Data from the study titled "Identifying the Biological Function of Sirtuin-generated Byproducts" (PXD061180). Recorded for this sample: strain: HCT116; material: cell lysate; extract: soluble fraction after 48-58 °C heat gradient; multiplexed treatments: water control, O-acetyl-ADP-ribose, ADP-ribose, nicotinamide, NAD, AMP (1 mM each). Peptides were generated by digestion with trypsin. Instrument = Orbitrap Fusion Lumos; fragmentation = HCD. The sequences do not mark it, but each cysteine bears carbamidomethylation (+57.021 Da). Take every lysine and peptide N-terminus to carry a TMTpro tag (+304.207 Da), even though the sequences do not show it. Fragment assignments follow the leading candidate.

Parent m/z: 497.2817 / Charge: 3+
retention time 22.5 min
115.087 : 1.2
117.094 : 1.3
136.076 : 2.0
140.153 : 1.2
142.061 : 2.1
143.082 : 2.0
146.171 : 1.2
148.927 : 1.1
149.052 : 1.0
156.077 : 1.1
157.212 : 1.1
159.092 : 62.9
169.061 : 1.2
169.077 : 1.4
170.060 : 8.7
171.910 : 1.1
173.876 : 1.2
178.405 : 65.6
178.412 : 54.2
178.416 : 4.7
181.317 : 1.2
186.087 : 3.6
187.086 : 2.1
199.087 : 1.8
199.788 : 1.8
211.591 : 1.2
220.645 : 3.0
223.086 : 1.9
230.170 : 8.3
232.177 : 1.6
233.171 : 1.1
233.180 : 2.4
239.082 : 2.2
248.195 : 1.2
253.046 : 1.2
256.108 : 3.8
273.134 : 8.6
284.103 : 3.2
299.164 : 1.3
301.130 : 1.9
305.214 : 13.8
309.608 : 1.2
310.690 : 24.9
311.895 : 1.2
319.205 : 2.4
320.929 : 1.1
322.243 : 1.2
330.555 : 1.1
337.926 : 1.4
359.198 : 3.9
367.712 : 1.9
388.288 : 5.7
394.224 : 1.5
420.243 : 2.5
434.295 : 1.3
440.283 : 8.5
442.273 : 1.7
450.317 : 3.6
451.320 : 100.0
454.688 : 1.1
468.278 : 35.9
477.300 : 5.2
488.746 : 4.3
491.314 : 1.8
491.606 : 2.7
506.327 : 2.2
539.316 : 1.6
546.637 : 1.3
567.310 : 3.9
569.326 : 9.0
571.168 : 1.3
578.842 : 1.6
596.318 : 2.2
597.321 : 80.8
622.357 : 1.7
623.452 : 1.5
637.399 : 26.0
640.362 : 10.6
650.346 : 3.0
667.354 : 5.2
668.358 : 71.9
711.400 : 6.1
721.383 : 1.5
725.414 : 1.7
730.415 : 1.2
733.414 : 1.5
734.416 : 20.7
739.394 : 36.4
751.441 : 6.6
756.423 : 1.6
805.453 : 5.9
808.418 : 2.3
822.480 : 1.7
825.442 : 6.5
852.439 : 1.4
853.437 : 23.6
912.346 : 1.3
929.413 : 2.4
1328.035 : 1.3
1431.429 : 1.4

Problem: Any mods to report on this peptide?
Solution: The answer is no.

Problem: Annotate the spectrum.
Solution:
- y1 +K, 451.320
- y2 +W, 637.399
- y2²⁺, 319.205
- y3 +N, 751.441
- y4 +A, 822.480
- b1 +Y, 468.278
- b2 +E, 597.321
- b3 +A, 668.358
- b4 +A, 739.394
- b5 +N, 853.437
- y1-NH3, 434.295
- y2-NH3²⁺, 310.690
- y3-NH3, 734.416
- y3-NH3²⁺, 367.712
- y4-NH3, 805.453
- b3-H2O, 650.346
- b4-H2O, 721.383
- a1, 440.283
- a2, 569.326
- a3, 640.362
- a4, 711.400
- a5, 825.442
- precursor-NH3³⁺, 491.606
- AA-CO internal, 115.087
- AA internal, 143.082
- AN internal, 186.087
- NW-CO internal, 273.134
- NW internal, 301.130
- Y immonium, 136.076
- W immonium, 159.092
- whole tag, 305.214

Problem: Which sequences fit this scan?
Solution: YEAANWK (very high)

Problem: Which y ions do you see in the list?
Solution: y1, y2, y3 and y4.

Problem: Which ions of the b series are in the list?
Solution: b1, b2, b3, b4 and b5.

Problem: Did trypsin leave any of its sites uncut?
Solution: Zero.